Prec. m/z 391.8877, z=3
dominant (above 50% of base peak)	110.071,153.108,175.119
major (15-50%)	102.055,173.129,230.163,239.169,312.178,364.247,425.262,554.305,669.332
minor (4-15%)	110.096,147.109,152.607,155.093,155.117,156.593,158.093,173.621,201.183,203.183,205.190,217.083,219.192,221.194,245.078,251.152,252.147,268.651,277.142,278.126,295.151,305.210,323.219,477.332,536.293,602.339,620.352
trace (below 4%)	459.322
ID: [+304.2054]-SIDELHR
Confidence: possible, 45%
Alternative assignments: [+304.2054]-SIEDLHR (unlikely, 30%)
The peaks leave doubt about the order of one residue pair.
Observed mass: 1172.641 Da
Labelled peaks (first sequence):
  175.12 y1
  312.18 y2
  156.59 y2++
  425.26 y3
  554.31 y4
  669.33 y5
  620.35 b3
  158.09 y1-NH3
  295.15 y2-NH3
  536.29 y4-H2O
  268.65 y4-H2O++
  364.25 a1
  477.33 a2
  217.08 internal DE-CO
  245.08 internal DE
  251.15 internal LH
  102.06 imm. E
  110.07 imm. H
  305.21 intact tag

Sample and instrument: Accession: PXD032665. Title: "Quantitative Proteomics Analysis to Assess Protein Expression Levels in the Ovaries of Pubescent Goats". The material is from Capra hircus. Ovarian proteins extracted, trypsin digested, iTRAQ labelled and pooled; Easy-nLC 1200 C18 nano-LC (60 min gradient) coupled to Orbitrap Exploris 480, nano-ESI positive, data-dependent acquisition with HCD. Recorded for this sample: strain: Anhui white goat; material: ovary; itraq mix: prepubertal and pubertal ovaries. The sample was digested using trypsin.